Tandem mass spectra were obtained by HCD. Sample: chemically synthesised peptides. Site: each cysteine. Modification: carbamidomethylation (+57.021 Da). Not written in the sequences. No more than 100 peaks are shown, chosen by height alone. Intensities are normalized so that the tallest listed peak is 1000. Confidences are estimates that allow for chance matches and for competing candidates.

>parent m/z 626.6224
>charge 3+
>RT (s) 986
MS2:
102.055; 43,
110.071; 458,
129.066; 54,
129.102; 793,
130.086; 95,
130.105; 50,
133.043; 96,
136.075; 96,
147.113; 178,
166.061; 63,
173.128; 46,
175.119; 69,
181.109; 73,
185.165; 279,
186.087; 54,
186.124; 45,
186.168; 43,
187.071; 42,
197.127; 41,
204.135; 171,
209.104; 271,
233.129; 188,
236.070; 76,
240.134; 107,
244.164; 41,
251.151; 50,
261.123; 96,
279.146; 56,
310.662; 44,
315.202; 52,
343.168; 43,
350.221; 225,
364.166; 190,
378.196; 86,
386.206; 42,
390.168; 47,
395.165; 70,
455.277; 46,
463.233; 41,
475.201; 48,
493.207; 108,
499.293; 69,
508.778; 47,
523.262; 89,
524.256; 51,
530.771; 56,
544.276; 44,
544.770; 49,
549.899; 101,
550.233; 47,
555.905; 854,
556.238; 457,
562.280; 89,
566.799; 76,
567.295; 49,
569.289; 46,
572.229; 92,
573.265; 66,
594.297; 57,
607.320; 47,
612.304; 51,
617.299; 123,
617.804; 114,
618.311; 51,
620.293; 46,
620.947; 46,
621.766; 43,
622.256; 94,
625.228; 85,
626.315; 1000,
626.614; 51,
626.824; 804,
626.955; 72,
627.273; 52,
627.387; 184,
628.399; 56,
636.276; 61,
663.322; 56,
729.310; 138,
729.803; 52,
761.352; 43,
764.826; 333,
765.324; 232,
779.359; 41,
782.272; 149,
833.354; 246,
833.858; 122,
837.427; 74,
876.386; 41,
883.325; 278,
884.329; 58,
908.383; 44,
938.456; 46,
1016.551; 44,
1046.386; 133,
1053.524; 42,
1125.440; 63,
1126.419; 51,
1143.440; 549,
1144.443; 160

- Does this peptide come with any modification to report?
  No.

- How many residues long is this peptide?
  Peptide length = 16 residues.

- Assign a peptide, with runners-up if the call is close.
  VIHAGEKPYTCEECGK, 99%

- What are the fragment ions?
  {"147.113": "y1 +K", "204.135": "y2 +G", "364.166": "y3 +C", "493.207": "y4 +E", "622.256": "y5 +E", "782.272": "y6 +C", "883.325": "y7 +T", "1046.386": "y8 +Y", "1143.440": "y9 +P", "572.229": "y9(2+)", "636.276": "y10(2+) +K", "729.310": "y12(2+) +GE", "764.826": "y13(2+) +A", "833.354": "y14(2+) +H", "555.905": "y14(3+)", "350.221": "b3 +VIH", "607.320": "b6 +AGE", "129.102": "y1-H2O", "130.086": "y1-NH3", "186.124": "y2-H2O", "475.201": "y4-H2O", "1125.440": "y9-H2O", "1126.419": "y9-NH3", "620.293": "b11-NH3(2+)", "185.165": "a2", "620.947": "precursor-NH3(3+)", "129.066": "internal-AG", "181.109": "internal-HA-CO", "187.071": "internal-GE", "209.104": "internal-HA", "233.129": "internal-PY-CO", "251.151": "internal-IH", "261.123": "internal-PY", "386.206": "internal-AGEK", "395.165": "internal-HAGE", "102.055": "imm. E", "110.071": "imm. H", "133.043": "imm. C(cam)", "136.075": "imm. Y", "130.105": "y1-H2O M+1", "186.168": "a2 M+1", "556.238": "y14(3+) M+1", "765.324": "y13(2+) M+1", "833.858": "y14(2+) M+1", "884.329": "y7 M+1", "1144.443": "y9 M+1"}